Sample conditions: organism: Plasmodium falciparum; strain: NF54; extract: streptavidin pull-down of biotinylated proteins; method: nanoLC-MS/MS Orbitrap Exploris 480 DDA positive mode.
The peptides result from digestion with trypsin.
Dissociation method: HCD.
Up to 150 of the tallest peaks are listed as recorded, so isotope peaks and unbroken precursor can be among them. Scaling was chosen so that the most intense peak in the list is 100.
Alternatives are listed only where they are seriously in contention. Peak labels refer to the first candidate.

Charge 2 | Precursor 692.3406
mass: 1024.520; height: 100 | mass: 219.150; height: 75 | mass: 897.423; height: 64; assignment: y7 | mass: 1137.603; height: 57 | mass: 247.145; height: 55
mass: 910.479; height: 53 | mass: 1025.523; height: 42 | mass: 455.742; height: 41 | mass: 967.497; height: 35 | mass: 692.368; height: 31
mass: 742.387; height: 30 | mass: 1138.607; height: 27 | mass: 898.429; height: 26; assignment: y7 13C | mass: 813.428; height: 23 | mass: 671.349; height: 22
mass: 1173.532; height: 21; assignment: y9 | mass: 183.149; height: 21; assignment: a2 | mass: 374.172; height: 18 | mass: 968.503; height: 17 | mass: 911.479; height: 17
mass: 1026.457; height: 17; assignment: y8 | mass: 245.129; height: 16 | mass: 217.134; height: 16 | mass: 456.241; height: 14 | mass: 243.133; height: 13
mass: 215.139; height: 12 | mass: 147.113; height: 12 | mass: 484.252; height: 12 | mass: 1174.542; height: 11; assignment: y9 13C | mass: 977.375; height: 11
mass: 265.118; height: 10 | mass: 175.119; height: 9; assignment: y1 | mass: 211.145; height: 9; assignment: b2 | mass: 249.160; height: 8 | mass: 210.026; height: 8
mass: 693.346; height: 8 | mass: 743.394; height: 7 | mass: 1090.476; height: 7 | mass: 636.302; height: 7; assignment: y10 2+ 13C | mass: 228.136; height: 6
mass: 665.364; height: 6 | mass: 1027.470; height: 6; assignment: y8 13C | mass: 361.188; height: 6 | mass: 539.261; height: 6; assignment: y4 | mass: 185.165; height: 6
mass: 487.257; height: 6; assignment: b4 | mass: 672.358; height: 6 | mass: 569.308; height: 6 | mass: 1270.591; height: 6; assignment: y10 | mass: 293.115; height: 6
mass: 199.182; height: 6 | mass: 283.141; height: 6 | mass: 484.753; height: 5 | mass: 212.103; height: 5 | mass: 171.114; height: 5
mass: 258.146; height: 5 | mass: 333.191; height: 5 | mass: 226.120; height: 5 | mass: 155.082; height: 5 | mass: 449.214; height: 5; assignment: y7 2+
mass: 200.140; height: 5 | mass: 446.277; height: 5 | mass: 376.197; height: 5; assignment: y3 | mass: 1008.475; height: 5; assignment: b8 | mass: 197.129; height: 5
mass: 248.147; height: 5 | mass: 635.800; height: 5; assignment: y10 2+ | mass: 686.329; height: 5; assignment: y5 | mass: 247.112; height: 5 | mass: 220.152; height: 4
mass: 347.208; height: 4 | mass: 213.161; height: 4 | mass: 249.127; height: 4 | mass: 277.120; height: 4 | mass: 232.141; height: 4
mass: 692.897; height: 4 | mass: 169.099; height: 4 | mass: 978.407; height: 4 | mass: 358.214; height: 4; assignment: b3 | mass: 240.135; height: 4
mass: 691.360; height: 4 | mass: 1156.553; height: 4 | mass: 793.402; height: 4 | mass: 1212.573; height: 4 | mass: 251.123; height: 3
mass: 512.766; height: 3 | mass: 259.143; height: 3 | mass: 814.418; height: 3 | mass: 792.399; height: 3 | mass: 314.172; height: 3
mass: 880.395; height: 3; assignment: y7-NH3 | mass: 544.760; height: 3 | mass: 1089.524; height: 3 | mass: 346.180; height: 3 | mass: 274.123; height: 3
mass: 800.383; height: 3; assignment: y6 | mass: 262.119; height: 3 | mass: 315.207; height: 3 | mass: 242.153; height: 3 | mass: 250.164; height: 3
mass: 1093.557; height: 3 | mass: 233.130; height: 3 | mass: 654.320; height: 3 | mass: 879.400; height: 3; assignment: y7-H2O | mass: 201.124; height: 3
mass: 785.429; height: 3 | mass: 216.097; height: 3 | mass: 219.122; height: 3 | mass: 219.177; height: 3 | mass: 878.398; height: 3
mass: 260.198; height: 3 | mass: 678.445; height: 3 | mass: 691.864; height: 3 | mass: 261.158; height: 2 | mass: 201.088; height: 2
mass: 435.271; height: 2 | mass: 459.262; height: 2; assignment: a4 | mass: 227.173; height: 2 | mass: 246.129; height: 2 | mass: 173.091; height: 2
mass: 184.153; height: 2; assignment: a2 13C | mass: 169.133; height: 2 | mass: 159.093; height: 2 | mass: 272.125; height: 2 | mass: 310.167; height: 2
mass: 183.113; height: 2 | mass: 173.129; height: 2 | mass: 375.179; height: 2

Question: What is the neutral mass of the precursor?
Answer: The m/z less the proton mass (1.00728), all multiplied by 2, is 1382.667 Da.

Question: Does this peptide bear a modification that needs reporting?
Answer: None to report.

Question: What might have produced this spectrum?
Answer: LPFEPNFYSNR (99%)

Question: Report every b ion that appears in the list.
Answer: b2, b3, b4 and b8.